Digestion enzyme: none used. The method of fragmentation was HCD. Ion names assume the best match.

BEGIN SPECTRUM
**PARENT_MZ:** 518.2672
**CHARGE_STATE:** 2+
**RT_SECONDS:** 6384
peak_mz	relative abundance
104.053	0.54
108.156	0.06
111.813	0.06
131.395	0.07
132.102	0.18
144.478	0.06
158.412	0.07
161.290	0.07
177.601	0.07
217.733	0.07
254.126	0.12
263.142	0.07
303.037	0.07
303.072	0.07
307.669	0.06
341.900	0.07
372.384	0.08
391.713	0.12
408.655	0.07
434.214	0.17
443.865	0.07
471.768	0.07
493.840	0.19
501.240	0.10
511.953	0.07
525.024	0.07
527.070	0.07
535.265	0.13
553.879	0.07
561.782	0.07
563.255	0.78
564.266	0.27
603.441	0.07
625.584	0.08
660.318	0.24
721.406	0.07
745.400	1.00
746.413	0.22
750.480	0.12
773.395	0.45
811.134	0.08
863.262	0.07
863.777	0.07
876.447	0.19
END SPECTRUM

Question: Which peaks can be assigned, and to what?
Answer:
132.10 y1 +L
263.14 y2 +M
434.21 b3 +NRY
563.26 b4 +E
660.32 b5 +P
773.40 b6 +L
254.13 b2-NH3
535.27 a4
745.40 a6
104.05 imm M

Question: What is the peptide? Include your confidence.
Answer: NRYEPLML (firm)

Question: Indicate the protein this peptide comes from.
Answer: Intermembrane lipid transfer protein VPS13D (VPS13D, Q5THJ4), residues 3693 to 3700.

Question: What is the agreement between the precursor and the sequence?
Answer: Theoretical m/z = 518.2682, thus error = -2.0 ppm.